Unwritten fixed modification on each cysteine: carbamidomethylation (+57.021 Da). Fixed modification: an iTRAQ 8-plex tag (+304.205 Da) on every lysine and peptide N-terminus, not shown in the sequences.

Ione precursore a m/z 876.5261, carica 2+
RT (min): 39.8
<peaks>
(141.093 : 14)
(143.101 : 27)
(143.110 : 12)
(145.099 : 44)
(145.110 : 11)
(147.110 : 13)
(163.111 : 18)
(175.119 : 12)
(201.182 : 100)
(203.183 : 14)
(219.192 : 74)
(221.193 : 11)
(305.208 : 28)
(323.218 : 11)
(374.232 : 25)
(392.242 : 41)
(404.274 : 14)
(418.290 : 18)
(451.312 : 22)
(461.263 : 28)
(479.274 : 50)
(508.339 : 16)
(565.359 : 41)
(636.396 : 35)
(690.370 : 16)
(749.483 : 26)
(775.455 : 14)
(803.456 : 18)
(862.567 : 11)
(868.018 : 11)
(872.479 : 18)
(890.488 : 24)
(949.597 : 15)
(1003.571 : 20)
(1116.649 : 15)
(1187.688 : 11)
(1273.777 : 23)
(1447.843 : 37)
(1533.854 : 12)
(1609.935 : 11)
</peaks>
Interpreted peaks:
  479.274 b2
  392.242 b1
  565.359 y3
  636.396 y4
  461.263 b2-18
  749.483 y5
  890.488 b6
  1273.777 y10
  451.312 y1
  1003.571 b7
  803.456 b5
  872.479 b6-18
  690.370 b4
  508.339 y2
  1116.649 b8
  949.597 y7
  775.455 a5
  862.567 y6
  868.018 prec-17^2
  1187.688 b9
Best hit: SSPNLSILAGGK
Reliability: high, 99%
Elemental formula: C63[13C]14H134N20[15N]2O23
Theoretical neutral mass: 1751.0403 Da
Precursor error: -1.5 ppm
Intensity explained: 47%
Bonds covered: 10 of 11
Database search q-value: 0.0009
Precursor neutral mass: 1751.038 Da

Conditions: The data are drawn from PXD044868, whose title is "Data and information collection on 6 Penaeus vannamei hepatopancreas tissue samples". The biological source of the sample is Penaeus vannamei. Sample details: material: hepatopancreas; treatment: white spot syndrome virus infection; time: 12 h post infection. Peptides were generated by digestion with trypsin. Mass spectrometer: Q Exactive HF.